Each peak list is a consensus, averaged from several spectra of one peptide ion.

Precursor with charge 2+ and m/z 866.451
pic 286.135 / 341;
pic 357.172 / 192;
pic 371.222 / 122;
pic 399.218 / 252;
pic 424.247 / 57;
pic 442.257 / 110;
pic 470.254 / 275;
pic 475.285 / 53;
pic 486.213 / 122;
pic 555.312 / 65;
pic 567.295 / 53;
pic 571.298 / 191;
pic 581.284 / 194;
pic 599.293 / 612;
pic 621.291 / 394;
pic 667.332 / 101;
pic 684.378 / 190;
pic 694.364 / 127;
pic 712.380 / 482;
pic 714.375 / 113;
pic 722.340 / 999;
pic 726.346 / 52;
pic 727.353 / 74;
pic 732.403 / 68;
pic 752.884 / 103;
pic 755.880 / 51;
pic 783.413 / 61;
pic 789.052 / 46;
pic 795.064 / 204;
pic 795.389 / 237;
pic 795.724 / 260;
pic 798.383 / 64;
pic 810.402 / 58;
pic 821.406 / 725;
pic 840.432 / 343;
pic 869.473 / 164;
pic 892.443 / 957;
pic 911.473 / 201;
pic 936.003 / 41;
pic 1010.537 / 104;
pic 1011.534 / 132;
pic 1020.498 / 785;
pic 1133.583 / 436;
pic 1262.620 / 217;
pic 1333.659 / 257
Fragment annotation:
y5 621.291
y6 722.340
y7 821.406
y8 892.443
y9 1020.498
y10 1133.583
y10++ 567.295
y11 1262.620
y12 1333.659
y12++ 667.332
b3 286.135
b4 399.218
b5 470.254
b6 599.293
b7 712.380
b8 840.432
b9 911.473
b10 1010.537
b6-H2O 581.284
b7-H2O 694.364
a4 371.222
a5 442.257
a6 571.298
a7 684.378
internal DGLA 357.172
Putative peptide: LDGLAELQAVTSEMVR
ID confidence: secure, 99%
Mods: none | Chemical formula: C73H126N20O26S | Theoretical neutral mass: 1730.8873 Da | Bonds covered: 9 of 15 | From protein: Phytochrome A (PHYA1, P19862) | Protein positions: 611-626 | Stretches of unproven order: L1-G3, S12-R16

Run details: The biological source of the sample is Zea mays. Acquired with CID fragmentation.